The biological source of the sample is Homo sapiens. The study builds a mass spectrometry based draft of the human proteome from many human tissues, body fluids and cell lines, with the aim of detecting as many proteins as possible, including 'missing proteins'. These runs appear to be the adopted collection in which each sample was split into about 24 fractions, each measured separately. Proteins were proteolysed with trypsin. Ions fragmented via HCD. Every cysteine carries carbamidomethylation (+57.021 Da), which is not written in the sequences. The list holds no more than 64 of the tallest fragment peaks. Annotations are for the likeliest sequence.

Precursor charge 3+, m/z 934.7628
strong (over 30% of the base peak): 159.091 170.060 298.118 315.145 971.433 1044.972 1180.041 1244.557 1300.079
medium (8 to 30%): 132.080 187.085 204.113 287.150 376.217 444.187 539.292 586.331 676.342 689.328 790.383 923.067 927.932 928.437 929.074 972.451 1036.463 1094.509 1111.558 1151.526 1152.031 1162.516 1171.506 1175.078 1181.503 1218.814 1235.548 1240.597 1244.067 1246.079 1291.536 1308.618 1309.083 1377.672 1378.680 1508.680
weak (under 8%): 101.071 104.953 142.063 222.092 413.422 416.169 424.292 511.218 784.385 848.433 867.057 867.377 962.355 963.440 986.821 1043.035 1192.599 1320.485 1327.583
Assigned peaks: 376.217 y3; 539.292 y4; 676.342 y5; 790.383 y6; 1111.558 y9; 1240.597 y10; 1377.672 y11; 689.328 y11++; 1508.680 y12; 927.932 y15++; 971.433 y16++; 1044.972 y17++; 1094.509 y18++; 1151.526 y19++; 1180.041 y20++; 1244.557 y21++; 315.145 b2; 444.187 b3; 1036.463 y17-NH3++; 1171.506 y20-NH3++; 1235.548 y21-H2O++; 1300.079 y22-NH3++; 298.118 b2-NH3; 287.150 a2; 929.074 p-NH3+++; 101.071 Imm-Q; 159.091 Imm-W; 1152.031 y19++ isotope; 1378.680 y11 isotope
Suggested sequence: WQEGNVFSCSVMHEALHNHYTQK (prob. 60%) or WQQ[Deamidated]GNVFSCSVMHEALHNHYTQK (prob. 20%) or WQQGNVFSCSVMHEALHNHYTQK selected as M+1 (prob. 10%)
Measured neutral mass: 2801.267 Da